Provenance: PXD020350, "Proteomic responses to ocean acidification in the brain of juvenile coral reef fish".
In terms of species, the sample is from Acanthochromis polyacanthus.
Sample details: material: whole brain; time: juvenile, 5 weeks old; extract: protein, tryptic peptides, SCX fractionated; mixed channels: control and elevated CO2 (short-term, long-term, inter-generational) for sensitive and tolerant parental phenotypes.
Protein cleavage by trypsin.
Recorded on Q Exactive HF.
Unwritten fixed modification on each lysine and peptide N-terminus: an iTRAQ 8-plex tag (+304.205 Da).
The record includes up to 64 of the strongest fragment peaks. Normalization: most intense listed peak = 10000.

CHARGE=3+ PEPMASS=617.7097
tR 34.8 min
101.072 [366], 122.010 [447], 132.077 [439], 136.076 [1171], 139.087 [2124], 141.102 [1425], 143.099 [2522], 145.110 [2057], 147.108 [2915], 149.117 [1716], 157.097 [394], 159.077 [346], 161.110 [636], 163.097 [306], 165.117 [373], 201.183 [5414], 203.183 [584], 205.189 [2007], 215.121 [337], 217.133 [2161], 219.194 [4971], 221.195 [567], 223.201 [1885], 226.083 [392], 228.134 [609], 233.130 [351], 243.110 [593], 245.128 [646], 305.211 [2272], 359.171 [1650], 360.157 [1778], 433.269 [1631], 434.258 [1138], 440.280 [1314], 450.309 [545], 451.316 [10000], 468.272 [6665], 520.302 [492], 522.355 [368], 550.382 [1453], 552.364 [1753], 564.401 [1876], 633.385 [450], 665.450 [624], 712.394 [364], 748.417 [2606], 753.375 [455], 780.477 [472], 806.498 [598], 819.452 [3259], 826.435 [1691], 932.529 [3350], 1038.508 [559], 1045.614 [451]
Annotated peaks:
451.316	y1 +K
564.401	y2 +L
806.498	y4 +NQ
552.364	y7^2 +ALL
433.269	b1 +Q
520.302	b2 +S
633.385	b3 +L
748.417	b4 +D
819.452	b5 +A
932.529	b6 +L
1045.614	b7 +L
101.072	Imm-Q
305.211	cleaved tag
Possible peptides:
  QSLDALLNQLK (prob. 99%)
PTMs: only the fixed ones | Chemical formula: C68[13C]14H143N21[15N]2O24 | Calculated monoisotopic mass: 1850.1087 Da | Error: -0.8 ppm | Share of listed intensity explained: 34% | Bonds covered: 9 of 10 | Taxon: Acanthochromis polyacanthus | Precursor neutral mass: 1850.107 Da | Order not fixed by the main ion series: N8-Q9
Looks chimeric with: YPFNPFDLTK [z=3] - y3 665.450, b3 712.394, y4 780.477, b4 826.435